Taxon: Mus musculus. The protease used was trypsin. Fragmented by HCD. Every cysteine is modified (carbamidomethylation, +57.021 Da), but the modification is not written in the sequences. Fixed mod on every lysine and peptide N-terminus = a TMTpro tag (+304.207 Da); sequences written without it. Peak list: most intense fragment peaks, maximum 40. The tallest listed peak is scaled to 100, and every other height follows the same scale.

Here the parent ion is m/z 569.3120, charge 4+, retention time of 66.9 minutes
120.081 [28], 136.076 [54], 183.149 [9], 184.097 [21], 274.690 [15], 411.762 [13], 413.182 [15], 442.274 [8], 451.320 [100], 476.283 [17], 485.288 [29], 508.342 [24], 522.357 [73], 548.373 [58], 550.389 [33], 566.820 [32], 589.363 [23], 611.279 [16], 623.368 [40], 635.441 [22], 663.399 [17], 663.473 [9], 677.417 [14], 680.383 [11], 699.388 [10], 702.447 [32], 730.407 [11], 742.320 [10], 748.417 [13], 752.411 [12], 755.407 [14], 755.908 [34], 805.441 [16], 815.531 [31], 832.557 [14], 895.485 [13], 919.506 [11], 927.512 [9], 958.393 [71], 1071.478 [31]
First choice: HIIATEYLNYEDGK
Conf.: 99%
Also possible: none in contention
Calculated monoisotopic mass: 2273.2189 Da
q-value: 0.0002
From protein: Methionine--tRNA ligase, cytoplasmic (Mars1, Q68FL6)
Protein positions: 582-595
Taxon: Mus musculus
Precursor neutral mass: 2273.219 Da
Interpreted peaks:
120.081 [28] ?, 136.076 [54] Imm-Y, 183.149 [9] ?, 184.097 [21] ?, 274.690 [15] ?, 411.762 [13] b5-H2O^2, 413.182 [15] ?, 442.274 [8] b1, 451.320 [100] y1, 476.283 [17] b6-H2O^2, 485.288 [29] b6^2, 508.342 [24] y2, 522.357 [73] ?, 548.373 [58] ?, 550.389 [33] ?, 566.820 [32] b7^2, 589.363 [23] ?, 611.279 [16] ?, 623.368 [40] y3, 635.441 [22] ?, 663.399 [17] ?, 663.473 [9] ?, 677.417 [14] ?, 680.383 [11] b9^2, 699.388 [10] ?, 702.447 [32] ?, 730.407 [11] ?, 742.320 [10] ?, 748.417 [13] ?, 752.411 [12] y4, 755.407 [14] ?, 755.908 [34] ?, 805.441 [16] ?, 815.531 [31] ?, 832.557 [14] ?, 895.485 [13] ?, 919.506 [11] ?, 927.512 [9] ?, 958.393 [71] ?, 1071.478 [31] ?